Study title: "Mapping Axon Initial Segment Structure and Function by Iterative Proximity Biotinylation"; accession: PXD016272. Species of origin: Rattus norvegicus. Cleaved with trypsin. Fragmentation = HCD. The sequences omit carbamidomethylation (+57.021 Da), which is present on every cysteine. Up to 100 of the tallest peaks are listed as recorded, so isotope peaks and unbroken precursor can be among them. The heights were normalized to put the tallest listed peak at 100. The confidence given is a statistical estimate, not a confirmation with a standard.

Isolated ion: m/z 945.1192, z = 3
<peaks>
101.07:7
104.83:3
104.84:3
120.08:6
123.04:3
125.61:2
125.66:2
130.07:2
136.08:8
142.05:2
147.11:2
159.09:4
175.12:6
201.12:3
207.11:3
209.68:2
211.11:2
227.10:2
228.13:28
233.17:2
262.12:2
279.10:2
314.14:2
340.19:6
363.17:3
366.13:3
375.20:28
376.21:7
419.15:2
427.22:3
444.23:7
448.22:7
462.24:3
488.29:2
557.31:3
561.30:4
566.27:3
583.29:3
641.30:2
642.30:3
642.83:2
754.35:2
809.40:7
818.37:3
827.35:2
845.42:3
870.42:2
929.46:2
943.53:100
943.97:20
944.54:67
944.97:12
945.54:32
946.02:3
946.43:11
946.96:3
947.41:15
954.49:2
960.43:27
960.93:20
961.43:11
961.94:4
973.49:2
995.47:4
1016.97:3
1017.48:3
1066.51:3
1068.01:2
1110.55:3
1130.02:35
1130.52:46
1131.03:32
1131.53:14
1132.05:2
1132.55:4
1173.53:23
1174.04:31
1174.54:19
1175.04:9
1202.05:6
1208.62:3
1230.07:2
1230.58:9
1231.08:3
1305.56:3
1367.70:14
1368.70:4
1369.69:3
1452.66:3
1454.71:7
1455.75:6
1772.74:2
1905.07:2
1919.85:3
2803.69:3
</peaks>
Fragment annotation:
175.12,y(1) +R
448.22,y(4) +SAD
642.30,y(6) +GH
1305.56,y(12)
1919.85,y(18)
960.43,y(18)++
1016.97,y(19)++ +L
1130.02,y(21)++ +PE
1173.53,y(22)++ +S
1230.07,y(23)++ +L
228.13,b(2) +LN
375.20,b(3) +F
488.29,b(4) +L
211.11,b(2)-NH3
557.31,b(5)-H2O
201.12,internal LS
227.10,internal PE
262.12,internal NF
314.14,internal SPE
340.19,internal PEL
427.22,internal LSPE
462.24,internal NFLS
120.08,imm(F)
376.21,b(3) M+1
960.93,y(18)++ M+1
961.43,y(18)++ M+2
961.94,y(18)++ M+3
1130.52,y(21)++ M+1
1131.03,y(21)++ M+2
1131.53,y(21)++ M+3
1174.04,y(22)++ M+1
1174.54,y(22)++ M+2
1175.04,y(22)++ M+3
First choice: LNFLSPELPAVAEFSTNETMGHSADR
Certainty: 0.90
Mods: none
Formula: C123H189N33O42S
Calculated monoisotopic mass: 2832.3389 Da
Precursor mass error: -1.1 ppm
Share of listed intensity explained: 47%
Bonds covered: 10 of 25
From protein: Trifunctional enzyme subunit beta, mitochondrial (Hadhb, Q60587)
Protein's organism: Rattus norvegicus
Measured neutral mass: 2832.336 Da
Order not fixed by the main ion series: L1-N2, P6-E7, P9-F14, S15-M20, G21-H22, S23-D25